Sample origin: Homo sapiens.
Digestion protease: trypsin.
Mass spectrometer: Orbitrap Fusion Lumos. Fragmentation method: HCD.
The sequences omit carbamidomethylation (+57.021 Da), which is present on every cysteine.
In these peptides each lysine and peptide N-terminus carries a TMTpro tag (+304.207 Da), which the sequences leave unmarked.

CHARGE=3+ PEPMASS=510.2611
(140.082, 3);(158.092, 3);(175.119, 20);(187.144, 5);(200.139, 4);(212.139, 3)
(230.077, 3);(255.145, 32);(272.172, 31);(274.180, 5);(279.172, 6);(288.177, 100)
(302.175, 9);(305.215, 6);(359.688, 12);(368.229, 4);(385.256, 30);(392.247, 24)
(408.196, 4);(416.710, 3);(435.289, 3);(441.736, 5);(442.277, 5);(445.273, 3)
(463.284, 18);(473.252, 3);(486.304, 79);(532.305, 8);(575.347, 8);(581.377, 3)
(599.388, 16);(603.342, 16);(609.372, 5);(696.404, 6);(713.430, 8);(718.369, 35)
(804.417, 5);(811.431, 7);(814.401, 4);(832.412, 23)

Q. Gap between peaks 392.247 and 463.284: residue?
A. Measured gap 71.037 versus residue mass 71.037: a match to alanine (A).

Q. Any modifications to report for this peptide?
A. Yes, namely phosphorylation on S3.

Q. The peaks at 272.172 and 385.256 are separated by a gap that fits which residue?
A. The two peaks differ by 113.084; this matches leucine or isoleucine (L/I), residue mass 113.084.

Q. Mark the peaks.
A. 175.119 = y_1; 272.172 = y_2; 385.256 = y_3; 486.304 = y_4; 599.388 = y_5; 713.430 = y_6; 392.247 = b_1; 463.284 = b_2; 158.092 = y_1-NH3; 255.145 = y_2-NH3; 368.229 = y_3-NH3; 581.377 = y_5-H2O; 696.404 = y_6-NH3; 811.431 = y_7-NH3; 441.736 = y_8-NH3++; 445.273 = b_2-H2O; 532.305 = b_3-H3PO4; 603.342 = b_4-H3PO4; 718.369 = b_5-H3PO4; 832.412 = b_6-H3PO4; 435.289 = a_2; 230.077 = internal DN; 305.215 = tag ion

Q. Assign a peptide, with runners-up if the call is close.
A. SAS(ph)ADNLTLPR
Reliability: firm

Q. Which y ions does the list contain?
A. y1, y2, y3, y4, y5 and y6.

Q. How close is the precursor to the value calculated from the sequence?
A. Theory gives m/z 510.2612; the error is then -0.3 ppm.

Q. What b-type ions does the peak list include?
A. b1 and b2.

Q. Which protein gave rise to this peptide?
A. Cyclin-Y (CCNY, Q8ND76), residues 324 to 334.